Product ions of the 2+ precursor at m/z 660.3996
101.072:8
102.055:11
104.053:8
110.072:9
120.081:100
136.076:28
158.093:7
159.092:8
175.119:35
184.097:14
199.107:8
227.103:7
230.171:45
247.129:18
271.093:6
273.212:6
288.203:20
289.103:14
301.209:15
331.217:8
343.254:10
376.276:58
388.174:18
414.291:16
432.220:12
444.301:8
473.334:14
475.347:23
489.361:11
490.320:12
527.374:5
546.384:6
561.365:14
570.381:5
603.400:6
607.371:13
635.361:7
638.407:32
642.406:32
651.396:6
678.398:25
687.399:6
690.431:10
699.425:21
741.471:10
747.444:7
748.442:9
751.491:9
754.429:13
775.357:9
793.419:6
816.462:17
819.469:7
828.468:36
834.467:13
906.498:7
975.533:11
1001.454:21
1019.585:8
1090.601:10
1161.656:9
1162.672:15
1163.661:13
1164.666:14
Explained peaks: y1 = 175.119, y6 = 678.398, y7 = 793.419, y8 = 906.498, y9 = 1019.585, b1 = 301.209, b2 = 414.291, b3 = 527.374, b4 = 642.406, b5 = 741.471, y1-NH3 = 158.093, a1 = 273.212, prec-H2O 2+ = 651.396, immonium F = 120.081, intact tag = 230.171
Match: [TMT6plex]-ALLDVFTGVR
Confidence: 99%
Chemical formula: C58[13C]4H103N14[15N]O16
Explained intensity: 33%
Protein: DNA ligase (Lig3, A6HHE1)
Observed mass: 1318.785 Da
Order not shown by the fragments: F6-V9
Further peaks fit a co-eluting peptide: [TMT6plex]-LNLEEFQQLYVK[TMT6plex]/3 at m/z 661.39, with y1 = 376.276, y2 = 475.347, b3 = 570.381, y3 = 638.407, b4 = 699.425, y4 = 751.491, b5 = 828.468, b6 = 975.533

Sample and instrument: Taxonomy: Rattus norvegicus. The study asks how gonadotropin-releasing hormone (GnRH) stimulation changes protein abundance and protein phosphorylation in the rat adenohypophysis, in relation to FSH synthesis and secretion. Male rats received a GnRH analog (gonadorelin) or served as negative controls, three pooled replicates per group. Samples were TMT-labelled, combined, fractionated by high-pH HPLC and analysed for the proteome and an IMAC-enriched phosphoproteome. Sample conditions: material: adenohypophysis; multiplexed conditions: negative control and GnRH (gonadorelin) treated. Cleavage enzyme: trypsin. Instrument: Q Exactive HF, HCD.